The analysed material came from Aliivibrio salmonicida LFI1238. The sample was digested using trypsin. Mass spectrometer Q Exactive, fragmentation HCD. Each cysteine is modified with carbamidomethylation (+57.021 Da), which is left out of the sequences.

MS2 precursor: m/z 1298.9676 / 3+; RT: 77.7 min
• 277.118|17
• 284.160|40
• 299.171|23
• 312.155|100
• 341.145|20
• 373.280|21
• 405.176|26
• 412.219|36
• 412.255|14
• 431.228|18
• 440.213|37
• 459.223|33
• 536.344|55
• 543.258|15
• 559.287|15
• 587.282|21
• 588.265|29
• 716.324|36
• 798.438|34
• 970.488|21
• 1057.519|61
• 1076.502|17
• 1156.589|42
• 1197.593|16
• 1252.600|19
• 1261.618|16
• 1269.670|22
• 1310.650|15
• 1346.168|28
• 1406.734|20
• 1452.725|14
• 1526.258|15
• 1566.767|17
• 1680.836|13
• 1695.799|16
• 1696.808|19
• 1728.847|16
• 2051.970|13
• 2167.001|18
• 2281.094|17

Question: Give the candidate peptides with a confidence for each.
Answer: GAPDVFEQFNVAVQLLDDIQECHLVSGDFDYLLK
Match confidence: near certain
Could also be: n/a

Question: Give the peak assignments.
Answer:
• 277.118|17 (FE internal)
• 284.160|40 (unassigned)
• 299.171|23 (AVQ internal)
• 312.155|100 (PDV internal)
• 341.145|20 (b4)
• 373.280|21 (y3)
• 405.176|26 (FEQ internal)
• 412.219|36 (a5)
• 412.255|14 (AVQL internal)
• 431.228|18 (unassigned)
• 440.213|37 (b5)
• 459.223|33 (PDVF internal)
• 536.344|55 (y4)
• 543.258|15 (unassigned)
• 559.287|15 (a6)
• 587.282|21 (b6)
• 588.265|29 (PDVFE internal)
• 716.324|36 (b7)
• 798.438|34 (y6)
• 970.488|21 (y8)
• 1057.519|61 (y9)
• 1076.502|17 (unassigned)
• 1156.589|42 (y10)
• 1197.593|16 (unassigned)
• 1252.600|19 (y21-NH3++)
• 1261.618|16 (unassigned)
• 1269.670|22 (y11)
• 1310.650|15 (y22++)
• 1346.168|28 (y23++)
• 1406.734|20 (y12)
• 1452.725|14 (y25++)
• 1526.258|15 (y26++)
• 1566.767|17 (y13)
• 1680.836|13 (unassigned)
• 1695.799|16 (y14)
• 1696.808|19 (y14 iso1)
• 1728.847|16 (unassigned)
• 2051.970|13 (y17)
• 2167.001|18 (y18)
• 2281.094|17 (unassigned)

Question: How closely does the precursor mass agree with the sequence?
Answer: The calculated m/z equals 1298.9680; accordingly, the error equals -0.3 ppm.

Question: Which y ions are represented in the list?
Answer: y3, y4, y6, y8, y9, y10, y11, y12, y13, y14, y17, y18, y22, y23, y25 and y26.

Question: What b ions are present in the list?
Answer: b4, b5, b6 and b7.